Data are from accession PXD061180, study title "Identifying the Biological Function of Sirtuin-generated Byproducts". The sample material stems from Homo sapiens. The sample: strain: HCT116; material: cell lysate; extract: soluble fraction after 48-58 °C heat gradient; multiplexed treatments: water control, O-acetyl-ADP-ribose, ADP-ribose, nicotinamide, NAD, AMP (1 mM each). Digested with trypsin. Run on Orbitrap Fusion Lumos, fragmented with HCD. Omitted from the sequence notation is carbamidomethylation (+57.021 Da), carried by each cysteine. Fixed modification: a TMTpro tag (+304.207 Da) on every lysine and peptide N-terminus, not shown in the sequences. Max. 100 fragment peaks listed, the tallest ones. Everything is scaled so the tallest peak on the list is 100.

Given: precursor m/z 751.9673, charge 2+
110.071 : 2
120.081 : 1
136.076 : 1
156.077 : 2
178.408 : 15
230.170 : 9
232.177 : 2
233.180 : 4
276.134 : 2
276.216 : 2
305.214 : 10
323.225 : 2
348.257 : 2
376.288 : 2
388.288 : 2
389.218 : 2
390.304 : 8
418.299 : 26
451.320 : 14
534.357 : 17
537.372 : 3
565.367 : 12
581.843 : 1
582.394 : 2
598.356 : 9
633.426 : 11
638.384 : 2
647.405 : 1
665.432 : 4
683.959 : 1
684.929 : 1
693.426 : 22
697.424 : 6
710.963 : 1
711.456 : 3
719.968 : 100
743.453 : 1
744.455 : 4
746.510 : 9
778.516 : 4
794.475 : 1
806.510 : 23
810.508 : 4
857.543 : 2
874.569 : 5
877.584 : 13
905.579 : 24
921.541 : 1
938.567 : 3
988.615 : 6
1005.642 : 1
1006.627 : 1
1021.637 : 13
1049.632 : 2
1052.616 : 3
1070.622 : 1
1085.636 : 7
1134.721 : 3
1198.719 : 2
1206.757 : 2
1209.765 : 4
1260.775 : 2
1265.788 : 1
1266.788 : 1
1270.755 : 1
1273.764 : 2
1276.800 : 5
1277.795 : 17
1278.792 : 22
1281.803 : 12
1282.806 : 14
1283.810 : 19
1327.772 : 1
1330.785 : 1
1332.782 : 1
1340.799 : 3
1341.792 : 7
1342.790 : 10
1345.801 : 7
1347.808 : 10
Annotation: 451.320 (y(1) +K) | 598.356 (y(2) +M[+15.9949]) | 697.424 (y(3) +V) | 810.508 (y(4) +L) | 938.567 (y(5) +Q) | 1085.636 (y(6) +F) | 418.299 (b(1) +L) | 565.367 (b(2) +F) | 693.426 (b(3) +Q) | 806.510 (b(4) +L) | 905.579 (b(5) +V) | 1052.616 (b(6) +M[+15.9949]) | 534.357 (y(2)-CH4SO) | 633.426 (y(3)-CH4SO) | 746.510 (y(4)-CH4SO) | 874.569 (y(5)-CH4SO) | 921.541 (y(5)-NH3) | 1021.637 (y(6)-CH4SO) | 988.615 (b(6)-CH4SO) | 390.304 (a(1)) | 537.372 (a(2)) | 665.432 (a(3)) | 778.516 (a(4)) | 877.584 (a(5)) | 719.968 (parent-CH4SO++) | 743.453 (parent-NH3++) | 389.218 (int FQL) | 120.081 (Imm-F) | 305.214 (intact tag)
Assignment: LFQLVM[+15.9949]K (prob. 99%)
Modified residues: oxidation on M6
Molecular formula: C58[13C]14H121N11[15N]4O16S
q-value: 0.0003
Observed mass: 1501.920 Da